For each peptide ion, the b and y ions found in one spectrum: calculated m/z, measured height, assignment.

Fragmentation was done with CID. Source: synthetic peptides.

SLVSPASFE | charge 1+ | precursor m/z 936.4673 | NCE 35
[550.25] 100 [y5]; [637.28] 59 [y6]; [789.41] 42 [b8];
[642.35] 15 [b7]; [736.35] 10 [y7]; [555.31] 8 [b6];
[382.16] 2 [y3]; [387.22] 1 [b4]

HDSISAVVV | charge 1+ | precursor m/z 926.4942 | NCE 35
[809.42] 100 [b8]; [710.35] 92 [b7]; [611.28] 14 [b6];
[453.21] 4 [b4]; [674.41] 3 [y7]; [540.24] 2 [b5]

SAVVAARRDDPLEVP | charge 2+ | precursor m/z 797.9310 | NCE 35
[521.28] 100 [b10++]; [1041.54] 70 [b10]; [690.87] 68 [b13++];
[740.40] 52 [b14++]; [554.32] 25 [y5]; [926.52] 14 [b9];
[463.76] 10 [b9++]; [811.49] 9 [b8]; [655.39] 6 [b7];
[626.34] 5 [b12++]; [669.35] 3 [y6]; [428.25] 2 [b5];
[754.41] 2 [y14++]; [406.25] 1 [b8++]; [457.27] 1 [y4];
[940.47] 1 [y8]